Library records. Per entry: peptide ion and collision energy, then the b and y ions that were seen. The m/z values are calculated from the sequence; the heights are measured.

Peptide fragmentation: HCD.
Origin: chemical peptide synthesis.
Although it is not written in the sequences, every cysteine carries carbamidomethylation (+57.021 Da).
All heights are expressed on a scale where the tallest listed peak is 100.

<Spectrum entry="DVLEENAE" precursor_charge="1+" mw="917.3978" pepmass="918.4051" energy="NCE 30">
<m_z>148.060 215.103 219.098 328.187 333.140 457.229 462.183 586.272 700.315 771.352</m_z>
<I>11 100 20 91 15 55 10 21 9 38</I>
<ion>"y_1" "b_2" "y_2" "b_3" "y_3" "b_4" "y_4" "b_5" "b_6" "b_7"</ion>
</Spectrum>

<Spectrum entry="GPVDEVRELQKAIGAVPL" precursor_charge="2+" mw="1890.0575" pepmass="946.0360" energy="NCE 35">
<m_z>155.081 229.155 254.150 328.223 369.177 498.219 562.291 626.338 661.857 718.399 746.910 753.389 782.428 831.962 882.432 995.516 1123.574 1251.669 1322.706 1435.790 1563.849 1662.917</m_z>
<I>19 100 8 5 8 6 5 7 34 8 4 6 10 12 8 22 52 15 10 8 8 12</I>
<ion>"b_2" "y_2" "b_3" "y_3" "b_4" "b_5" "b_10++" "b_11++" "b_12++" "b_13++" "b_14++" "b_7" "b_15++" "b_16++" "b_8" "b_9" "b_10" "b_11" "b_12" "b_13" "b_15" "b_16"</ion>
</Spectrum>

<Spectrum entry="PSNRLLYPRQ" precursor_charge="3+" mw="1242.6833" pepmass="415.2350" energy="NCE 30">
<m_z>147.076 185.092 200.619 228.122 284.664 341.206 400.230 422.737 455.236 530.307 563.294 568.320 573.823 676.378 681.404 789.462</m_z>
<I>4 2 2 3 5 5 21 1 2 14 11 4 100 4 5 2</I>
<ion>"y_1" "b_2" "y_3++" "b_4++" "b_5++" "b_6++" "y_3" "b_7++" "b_4" "y_8++" "y_4" "b_5" "y_9++" "y_5" "b_6" "y_6"</ion>
</Spectrum>

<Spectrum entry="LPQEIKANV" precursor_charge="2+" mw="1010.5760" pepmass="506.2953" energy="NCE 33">
<m_z>118.086 211.144 232.129 303.166 339.203 390.734 401.227 431.261 449.753 468.245 544.345 581.329 673.388 780.461 801.446 898.499</m_z>
<I>10 7 4 2 2 5 2 12 100 16 10 3 18 3 13 5</I>
<ion>"y_1" "b_2" "y_2" "y_3" "b_3" "b_7++" "y_7++" "y_4" "y_8++" "b_4" "y_5" "b_5" "y_6" "b_7" "y_7" "y_8"</ion>
</Spectrum>

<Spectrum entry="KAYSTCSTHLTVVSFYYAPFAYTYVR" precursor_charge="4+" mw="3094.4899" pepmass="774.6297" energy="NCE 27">
<m_z>175.119 200.139 274.187 363.203 437.251 508.764 538.298 544.282 561.612 615.966 625.795 670.321 675.330 701.362 724.864 768.380 772.399 824.396 841.914 899.393 919.467 923.446 1004.977 1016.520 1040.496 1087.557 1250.620 1448.720</m_z>
<I>12 2 2 1 4 71 8 10 1 1 6 2 11 23 16 27 29 4 32 2 20 63 17 100 21 13 4 1</I>
<ion>"y_1" "b_2" "y_2" "b_3" "y_3" "y_8++" "y_4" "y_9++" "b_15+++" "b_16+++" "b_11++" "b_17+++" "b_12++" "y_5" "b_13++" "b_14++" "y_6" "y_13++" "b_15++" "b_8" "y_7" "b_16++" "b_17++" "y_8" "b_18++" "y_9" "y_10" "b_13"</ion>
</Spectrum>

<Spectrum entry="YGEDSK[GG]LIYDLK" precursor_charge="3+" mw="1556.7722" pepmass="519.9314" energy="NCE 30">
<m_z>147.113 221.092 260.197 269.647 326.189 350.135 375.224 382.731 454.211 465.162 503.800 510.753 538.287 547.316 552.194 604.830 651.371 669.351 697.862 764.455 794.332 907.416 1006.593 1020.500 1093.625 1208.652</m_z>
<I>30 26 78 1 6 14 28 1 4 17 4 3 100 14 9 5 88 10 16 54 14 24 2 3 3 3</I>
<ion>"y_1" "b_2" "y_2" "y_4++" "y_5++" "b_3" "y_3" "y_6++" "b_7++" "b_4" "y_7++" "b_8++" "y_4" "y_8++" "b_5" "y_9++" "y_5" "y_10++" "y_11++" "y_6" "b_6" "b_7" "y_7" "b_8" "y_8" "y_9"</ion>
</Spectrum>

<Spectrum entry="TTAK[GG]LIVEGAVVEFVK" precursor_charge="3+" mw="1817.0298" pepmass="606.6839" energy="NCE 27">
<m_z>147.113 203.103 246.181 315.184 360.718 371.727 393.250 421.261 424.747 485.782 489.269 514.293 516.278 522.292 538.803 549.811 599.346 621.361 629.362 720.429 742.446 772.956 791.466 808.475 841.514 848.488 970.557 977.530 1027.578 1076.599 1098.615 1189.683 1197.684 1302.767</m_z>
<I>7 20 4 4 8 8 10 5 2 4 3 7 5 27 6 6 3 64 21 44 48 5 21 23 24 100 6 68 5 25 10 5 2 6</I>
<ion>"y_1" "b_2" "y_2" "b_5++" "y_6++" "b_6++" "y_3" "b_7++" "y_8++" "b_8++" "y_9++" "b_9++" "b_4" "y_4" "y_10++" "b_10++" "b_11++" "y_5" "b_5" "y_6" "b_6" "y_13++" "y_7" "y_14++" "b_7" "y_8" "b_8" "y_9" "b_9" "y_10" "b_10" "y_11" "b_11" "y_12"</ion>
</Spectrum>

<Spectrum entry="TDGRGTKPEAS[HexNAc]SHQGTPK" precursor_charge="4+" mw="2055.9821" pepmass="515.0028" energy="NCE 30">
<m_z>147.113 217.082 244.166 334.180 345.213 358.688 402.235 407.214 471.736 507.254 530.293 588.274 667.352 716.369 754.384 942.464 1390.645</m_z>
<I>13 6 100 4 3 12 7 16 15 11 20 11 18 63 14 5 4</I>
<ion>"y_1" "b_2" "y_2" "y_6++" "y_3" "b_7++" "y_4" "b_8++" "b_9++" "b_10++" "y_5" "b_6" "y_6" "b_7" "y_7" "b_9" "b_12"</ion>
</Spectrum>